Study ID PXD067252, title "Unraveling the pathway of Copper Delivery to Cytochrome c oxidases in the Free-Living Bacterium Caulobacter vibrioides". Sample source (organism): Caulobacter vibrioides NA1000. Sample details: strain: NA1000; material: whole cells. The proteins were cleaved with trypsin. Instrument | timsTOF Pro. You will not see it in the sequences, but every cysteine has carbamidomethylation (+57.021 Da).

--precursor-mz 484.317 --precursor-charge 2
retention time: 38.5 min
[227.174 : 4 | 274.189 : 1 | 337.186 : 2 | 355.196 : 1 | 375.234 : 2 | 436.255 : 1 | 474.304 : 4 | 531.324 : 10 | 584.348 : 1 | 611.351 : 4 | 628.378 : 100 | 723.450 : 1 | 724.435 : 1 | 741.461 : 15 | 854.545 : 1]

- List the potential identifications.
  - LIIPGVTVR [99%]

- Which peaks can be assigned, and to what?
  y6 = 628.378, y7 = 741.461, y5 = 531.324, y6-NH3 = 611.351, b2 = 227.174, y4 = 474.304, y3 = 375.234, y8 = 854.545, y2 = 274.189, int PGVT = 355.196, y7-NH3 = 724.435, y7-H2O = 723.450

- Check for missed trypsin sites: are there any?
  No.